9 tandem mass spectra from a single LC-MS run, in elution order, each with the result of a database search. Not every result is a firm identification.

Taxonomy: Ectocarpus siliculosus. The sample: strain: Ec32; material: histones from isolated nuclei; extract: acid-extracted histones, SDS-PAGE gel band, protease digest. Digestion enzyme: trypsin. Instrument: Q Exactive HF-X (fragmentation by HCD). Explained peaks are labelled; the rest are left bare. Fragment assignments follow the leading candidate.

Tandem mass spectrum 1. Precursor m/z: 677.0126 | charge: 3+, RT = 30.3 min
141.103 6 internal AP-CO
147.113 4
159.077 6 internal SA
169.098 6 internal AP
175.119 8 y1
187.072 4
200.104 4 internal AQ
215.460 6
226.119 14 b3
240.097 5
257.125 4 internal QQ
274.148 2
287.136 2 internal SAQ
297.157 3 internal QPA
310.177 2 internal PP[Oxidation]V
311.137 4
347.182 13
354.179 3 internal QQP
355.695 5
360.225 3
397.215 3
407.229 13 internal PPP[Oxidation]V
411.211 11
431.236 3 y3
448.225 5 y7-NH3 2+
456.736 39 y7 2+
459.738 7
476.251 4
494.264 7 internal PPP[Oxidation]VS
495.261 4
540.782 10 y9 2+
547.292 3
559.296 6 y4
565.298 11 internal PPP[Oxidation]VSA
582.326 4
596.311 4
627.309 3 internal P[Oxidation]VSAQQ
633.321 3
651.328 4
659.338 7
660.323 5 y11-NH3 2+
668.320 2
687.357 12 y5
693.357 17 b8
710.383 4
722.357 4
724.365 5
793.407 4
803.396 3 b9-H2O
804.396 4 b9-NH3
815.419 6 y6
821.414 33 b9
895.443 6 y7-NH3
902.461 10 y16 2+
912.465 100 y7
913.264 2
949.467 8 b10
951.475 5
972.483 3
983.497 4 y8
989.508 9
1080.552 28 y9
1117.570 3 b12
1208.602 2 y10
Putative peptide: GAPPP[Oxidation]VSAQQPAPQQQQQR
Confidence: 0.35
Alternatives: GAPP[Oxidation]PVSAQQPAPQQQQQR (0.35)
The peaks do not settle the modification site.

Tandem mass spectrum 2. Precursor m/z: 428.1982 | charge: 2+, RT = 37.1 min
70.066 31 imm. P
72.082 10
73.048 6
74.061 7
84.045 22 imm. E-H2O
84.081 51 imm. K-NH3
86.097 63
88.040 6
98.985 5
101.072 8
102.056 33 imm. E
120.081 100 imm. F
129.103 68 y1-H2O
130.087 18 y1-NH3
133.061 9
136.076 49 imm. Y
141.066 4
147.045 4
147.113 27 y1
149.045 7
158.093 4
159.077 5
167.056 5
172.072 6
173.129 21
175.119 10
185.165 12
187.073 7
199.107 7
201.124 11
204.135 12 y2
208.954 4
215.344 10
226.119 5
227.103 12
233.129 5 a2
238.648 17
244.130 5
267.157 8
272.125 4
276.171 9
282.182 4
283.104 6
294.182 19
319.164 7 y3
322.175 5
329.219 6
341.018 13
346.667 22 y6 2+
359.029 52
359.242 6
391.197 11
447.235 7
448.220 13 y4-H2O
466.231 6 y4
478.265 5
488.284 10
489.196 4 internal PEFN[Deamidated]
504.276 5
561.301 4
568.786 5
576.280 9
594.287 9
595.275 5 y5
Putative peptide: YPEFN[Deamidated]GK
Confidence: 0.95

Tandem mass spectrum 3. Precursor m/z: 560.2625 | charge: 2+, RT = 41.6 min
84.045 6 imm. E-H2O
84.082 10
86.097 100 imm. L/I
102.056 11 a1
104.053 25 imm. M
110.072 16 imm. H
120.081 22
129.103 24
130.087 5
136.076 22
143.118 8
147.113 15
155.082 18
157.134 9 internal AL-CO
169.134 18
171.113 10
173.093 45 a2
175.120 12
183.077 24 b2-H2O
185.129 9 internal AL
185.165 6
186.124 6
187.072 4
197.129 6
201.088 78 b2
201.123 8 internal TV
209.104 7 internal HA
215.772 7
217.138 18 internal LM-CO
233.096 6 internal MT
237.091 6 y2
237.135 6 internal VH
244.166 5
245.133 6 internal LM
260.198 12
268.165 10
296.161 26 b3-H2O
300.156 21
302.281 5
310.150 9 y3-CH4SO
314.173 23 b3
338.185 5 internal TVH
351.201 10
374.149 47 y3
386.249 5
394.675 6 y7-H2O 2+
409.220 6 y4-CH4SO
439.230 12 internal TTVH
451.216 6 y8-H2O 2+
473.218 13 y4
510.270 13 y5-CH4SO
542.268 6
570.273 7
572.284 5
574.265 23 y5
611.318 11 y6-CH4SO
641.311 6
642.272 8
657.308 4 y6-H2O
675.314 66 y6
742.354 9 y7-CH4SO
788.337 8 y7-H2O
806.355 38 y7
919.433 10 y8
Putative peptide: EALMTTVHAM[Oxidation]
Confidence: 0.98

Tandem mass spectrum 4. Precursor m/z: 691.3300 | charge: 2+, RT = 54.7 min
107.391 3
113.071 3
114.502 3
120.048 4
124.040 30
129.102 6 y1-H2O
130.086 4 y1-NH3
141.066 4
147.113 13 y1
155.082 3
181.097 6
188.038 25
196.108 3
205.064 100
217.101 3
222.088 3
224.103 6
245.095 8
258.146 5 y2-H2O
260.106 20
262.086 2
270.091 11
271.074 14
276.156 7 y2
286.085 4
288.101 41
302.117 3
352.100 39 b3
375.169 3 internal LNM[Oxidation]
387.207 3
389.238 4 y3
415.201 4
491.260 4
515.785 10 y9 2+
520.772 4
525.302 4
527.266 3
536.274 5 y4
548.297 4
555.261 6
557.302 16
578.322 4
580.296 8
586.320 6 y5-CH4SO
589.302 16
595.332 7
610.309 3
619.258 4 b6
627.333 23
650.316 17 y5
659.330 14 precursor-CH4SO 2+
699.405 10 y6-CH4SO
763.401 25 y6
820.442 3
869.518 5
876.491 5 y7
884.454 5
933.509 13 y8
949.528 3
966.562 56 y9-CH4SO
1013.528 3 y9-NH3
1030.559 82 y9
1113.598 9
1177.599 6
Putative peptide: GMM[Dioxidation]PGILNM[Oxidation]LEK
Confidence: 0.75
Alternatives: GM[Dioxidation]MPGILNM[Oxidation]LEK (0.10)
The peaks do not settle the modification site.

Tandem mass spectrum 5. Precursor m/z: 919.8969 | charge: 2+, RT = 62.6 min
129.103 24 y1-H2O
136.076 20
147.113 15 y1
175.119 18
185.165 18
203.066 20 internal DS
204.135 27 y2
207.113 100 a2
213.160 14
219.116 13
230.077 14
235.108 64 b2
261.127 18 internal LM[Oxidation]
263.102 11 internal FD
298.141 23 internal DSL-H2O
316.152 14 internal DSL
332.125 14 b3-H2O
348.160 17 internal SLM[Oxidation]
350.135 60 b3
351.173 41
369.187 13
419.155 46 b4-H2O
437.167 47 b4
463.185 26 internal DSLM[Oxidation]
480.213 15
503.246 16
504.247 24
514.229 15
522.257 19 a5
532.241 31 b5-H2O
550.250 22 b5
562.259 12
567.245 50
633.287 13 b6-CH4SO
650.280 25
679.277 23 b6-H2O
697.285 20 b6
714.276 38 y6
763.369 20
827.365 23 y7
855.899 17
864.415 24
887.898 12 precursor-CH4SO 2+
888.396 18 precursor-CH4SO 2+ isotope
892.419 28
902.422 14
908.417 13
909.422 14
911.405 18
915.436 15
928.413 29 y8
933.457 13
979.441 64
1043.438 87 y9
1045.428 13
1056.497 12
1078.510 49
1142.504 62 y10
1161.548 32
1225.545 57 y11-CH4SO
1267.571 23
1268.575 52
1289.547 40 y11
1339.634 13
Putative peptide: SFDSLM[Oxidation]VDTLMSEM[Dioxidation]GK
Confidence: 0.60
Alternatives: SFDSLM[Oxidation]VDTLM[Dioxidation]SEMGK (0.30)
The peaks do not settle the modification site.

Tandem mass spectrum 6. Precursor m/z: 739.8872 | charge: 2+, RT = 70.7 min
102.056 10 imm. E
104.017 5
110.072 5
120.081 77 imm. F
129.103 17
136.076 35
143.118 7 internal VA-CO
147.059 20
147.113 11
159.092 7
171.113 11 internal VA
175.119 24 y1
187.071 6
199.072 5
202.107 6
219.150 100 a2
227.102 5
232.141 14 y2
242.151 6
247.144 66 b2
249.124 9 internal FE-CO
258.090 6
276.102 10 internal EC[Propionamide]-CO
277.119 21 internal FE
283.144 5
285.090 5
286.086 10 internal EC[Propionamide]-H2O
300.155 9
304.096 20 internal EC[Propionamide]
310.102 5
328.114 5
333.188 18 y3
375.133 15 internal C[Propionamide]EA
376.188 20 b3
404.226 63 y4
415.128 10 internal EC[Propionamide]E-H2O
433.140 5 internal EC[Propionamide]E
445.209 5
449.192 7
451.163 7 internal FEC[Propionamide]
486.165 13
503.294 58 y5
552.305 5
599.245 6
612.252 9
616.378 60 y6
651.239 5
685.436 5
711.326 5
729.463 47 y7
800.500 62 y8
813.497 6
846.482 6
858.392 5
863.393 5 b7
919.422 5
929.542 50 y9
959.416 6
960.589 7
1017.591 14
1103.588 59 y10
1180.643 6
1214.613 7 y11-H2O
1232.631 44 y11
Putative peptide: VFEC[Propionamide]EALLVATGR
Confidence: 0.90

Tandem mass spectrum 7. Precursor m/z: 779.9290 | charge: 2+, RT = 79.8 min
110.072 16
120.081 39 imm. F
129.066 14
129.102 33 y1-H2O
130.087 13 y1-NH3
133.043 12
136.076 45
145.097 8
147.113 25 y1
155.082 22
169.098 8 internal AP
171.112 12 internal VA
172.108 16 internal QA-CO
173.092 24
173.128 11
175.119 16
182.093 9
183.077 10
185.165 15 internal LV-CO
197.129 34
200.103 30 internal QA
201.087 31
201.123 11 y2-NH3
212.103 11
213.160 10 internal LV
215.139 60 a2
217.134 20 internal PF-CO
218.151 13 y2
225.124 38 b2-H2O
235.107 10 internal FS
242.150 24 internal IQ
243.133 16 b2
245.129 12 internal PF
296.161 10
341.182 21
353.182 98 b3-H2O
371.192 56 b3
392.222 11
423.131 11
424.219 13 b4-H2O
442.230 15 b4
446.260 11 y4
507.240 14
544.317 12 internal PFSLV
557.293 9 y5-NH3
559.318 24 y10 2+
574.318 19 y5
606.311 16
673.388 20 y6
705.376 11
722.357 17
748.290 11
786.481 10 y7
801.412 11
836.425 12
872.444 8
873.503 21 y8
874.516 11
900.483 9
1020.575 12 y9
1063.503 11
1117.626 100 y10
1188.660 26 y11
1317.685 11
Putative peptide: Q[Deamidated]IQAPFSLVQEVAK
Confidence: 0.70
Alternatives: QIQ[Deamidated]APFSLVQEVAK (0.25)
The peaks do not settle the modification site.

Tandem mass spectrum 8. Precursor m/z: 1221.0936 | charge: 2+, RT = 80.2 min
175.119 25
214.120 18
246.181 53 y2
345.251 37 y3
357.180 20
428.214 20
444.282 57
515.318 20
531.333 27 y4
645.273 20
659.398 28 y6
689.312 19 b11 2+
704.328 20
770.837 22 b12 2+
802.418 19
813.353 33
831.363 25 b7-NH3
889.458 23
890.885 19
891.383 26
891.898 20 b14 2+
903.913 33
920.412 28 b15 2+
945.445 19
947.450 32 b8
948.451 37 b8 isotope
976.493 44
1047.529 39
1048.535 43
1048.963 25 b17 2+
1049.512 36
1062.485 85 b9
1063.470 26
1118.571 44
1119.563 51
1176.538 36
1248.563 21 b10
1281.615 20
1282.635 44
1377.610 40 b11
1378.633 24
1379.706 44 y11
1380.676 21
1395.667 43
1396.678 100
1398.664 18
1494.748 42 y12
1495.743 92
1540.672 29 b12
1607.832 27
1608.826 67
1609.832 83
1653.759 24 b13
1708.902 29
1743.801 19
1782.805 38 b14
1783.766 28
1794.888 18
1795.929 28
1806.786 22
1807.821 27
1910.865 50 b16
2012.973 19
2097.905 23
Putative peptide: FTAQ[Deamidated]RENVDWEYLEGAWVVK
Confidence: 0.70
Alternatives: FTAQREN[Deamidated]VDWEYLEGAWVVK (0.25)
The peaks do not settle the modification site.

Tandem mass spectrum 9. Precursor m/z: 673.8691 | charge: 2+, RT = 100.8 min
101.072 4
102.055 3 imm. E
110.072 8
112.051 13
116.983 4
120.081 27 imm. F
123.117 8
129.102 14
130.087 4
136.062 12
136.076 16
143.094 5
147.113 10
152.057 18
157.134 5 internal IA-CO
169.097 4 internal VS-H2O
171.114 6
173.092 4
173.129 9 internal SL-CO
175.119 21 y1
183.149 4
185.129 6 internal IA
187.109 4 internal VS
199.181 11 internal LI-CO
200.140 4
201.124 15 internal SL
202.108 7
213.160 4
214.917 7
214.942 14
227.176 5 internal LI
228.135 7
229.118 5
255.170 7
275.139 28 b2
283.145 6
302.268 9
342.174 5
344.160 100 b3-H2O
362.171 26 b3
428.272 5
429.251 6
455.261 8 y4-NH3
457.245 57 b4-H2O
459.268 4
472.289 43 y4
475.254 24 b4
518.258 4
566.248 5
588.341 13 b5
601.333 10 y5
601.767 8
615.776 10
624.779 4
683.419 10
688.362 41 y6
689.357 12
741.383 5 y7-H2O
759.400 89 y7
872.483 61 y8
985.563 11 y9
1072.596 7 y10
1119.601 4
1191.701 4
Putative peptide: [Formyl]-FVSLIASEPSIR
Confidence: 0.90